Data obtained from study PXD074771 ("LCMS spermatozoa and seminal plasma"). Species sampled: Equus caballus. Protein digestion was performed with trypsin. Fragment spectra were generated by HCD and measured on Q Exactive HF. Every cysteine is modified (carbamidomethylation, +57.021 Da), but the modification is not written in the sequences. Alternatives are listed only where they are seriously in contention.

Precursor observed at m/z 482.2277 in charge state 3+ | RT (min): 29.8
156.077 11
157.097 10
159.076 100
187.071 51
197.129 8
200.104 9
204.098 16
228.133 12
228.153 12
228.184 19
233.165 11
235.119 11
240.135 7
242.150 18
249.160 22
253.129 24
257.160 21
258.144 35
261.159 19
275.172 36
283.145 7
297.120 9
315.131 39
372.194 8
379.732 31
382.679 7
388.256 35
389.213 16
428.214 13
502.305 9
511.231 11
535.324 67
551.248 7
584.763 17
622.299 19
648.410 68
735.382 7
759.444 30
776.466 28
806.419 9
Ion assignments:
156.077	y1 +H
253.129	y2 +P
382.679	y6²⁺
511.231	y9²⁺ +AGE
584.763	y10²⁺ +F
235.119	y2-H2O
249.160	a2
Candidate: IYFAGEHTCLPH
Confidence in the match: highly likely, 85%
Lower-ranked matches: anything else (less likely, 15%)
Elemental formula: C66H93N17O18S; Calculated mass: 1443.6605 Da; Share of listed intensity explained: 12%; Bonds covered: 5 of 11; Source protein: Amine oxidase (LOC100147151, F7CWC8); Location: 480-491; Organism: Equus caballus; Cleavage: one end was not made by the enzyme; Residues whose order the peaks leave open: I1-Y2, A4-E6, H7-L10